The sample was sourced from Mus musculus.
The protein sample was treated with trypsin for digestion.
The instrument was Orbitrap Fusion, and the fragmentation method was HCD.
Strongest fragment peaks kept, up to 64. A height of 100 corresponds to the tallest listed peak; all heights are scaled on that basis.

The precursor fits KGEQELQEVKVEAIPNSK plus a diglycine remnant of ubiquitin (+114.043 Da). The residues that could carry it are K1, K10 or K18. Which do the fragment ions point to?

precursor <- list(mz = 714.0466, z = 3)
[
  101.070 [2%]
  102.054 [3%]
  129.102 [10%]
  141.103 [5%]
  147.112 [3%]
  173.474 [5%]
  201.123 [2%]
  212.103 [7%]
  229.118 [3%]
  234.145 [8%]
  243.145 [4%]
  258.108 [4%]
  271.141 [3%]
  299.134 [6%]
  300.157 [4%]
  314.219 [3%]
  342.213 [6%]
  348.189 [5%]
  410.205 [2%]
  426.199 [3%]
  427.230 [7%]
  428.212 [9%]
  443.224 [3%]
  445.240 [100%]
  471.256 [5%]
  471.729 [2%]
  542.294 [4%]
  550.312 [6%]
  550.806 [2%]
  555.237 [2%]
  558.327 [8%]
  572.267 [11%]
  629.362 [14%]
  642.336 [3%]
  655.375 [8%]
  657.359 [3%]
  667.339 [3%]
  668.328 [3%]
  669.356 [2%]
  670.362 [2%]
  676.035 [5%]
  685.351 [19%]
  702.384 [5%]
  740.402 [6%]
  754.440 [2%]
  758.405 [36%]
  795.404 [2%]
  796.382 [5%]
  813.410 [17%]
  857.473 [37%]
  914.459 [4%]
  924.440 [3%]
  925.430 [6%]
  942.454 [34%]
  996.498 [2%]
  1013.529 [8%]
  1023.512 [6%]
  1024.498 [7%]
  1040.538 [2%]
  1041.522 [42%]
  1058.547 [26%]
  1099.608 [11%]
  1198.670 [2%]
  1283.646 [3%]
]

The answer is K10, corresponding to KGEQELQEVK(+114.04)VEAIPNSK. Judged by y4 at 445.240, y7 at 758.405 and y8 at 857.473, the fit is to K10 and not to K18. Ion(s) b6 at 685.351, b8 at 942.454 and b9 at 1041.522: match for K10, no match for K1.

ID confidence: 99%
Labelled peaks: {"y1": 147.11, "y2": 234.15, "y3": 348.19, "y4": 445.24, "y5": 558.33, "y6": 629.36, "y7": 758.41, "y8": 857.47, "y9": 1099.61, "y9++": 550.31, "y10": 1198.67, "b4": 443.22, "b5": 572.27, "b6": 685.35, "b7": 813.41, "b8": 942.45, "b8++": 471.73, "b9": 1041.52, "b10++": 642.34, "y1-H2O": 129.10, "y4-H2O": 427.23, "y4-NH3": 428.21, "b4-NH3": 426.20, "b5-NH3": 555.24, "b6-H2O": 667.34, "b6-NH3": 668.33, "b7-H2O": 795.40, "b7-NH3": 796.38, "b8-H2O": 924.44, "b8-NH3": 925.43, "b9-H2O": 1023.51, "b9-NH3": 1024.50, "a6": 657.36, "a8": 914.46, "a9": 1013.53, "int EV-CO": 201.12, "int PN": 212.10, "int EV": 229.12, "int EQ": 258.11, "int PNS": 299.13, "int VEA": 300.16, "int VK(+114.04)-CO": 314.22, "int VK(+114.04)": 342.21, "int EVK(+114.04)": 471.26, "int K(+114.04)VEA": 542.29, "immonium Q": 101.07, "immonium E": 102.05}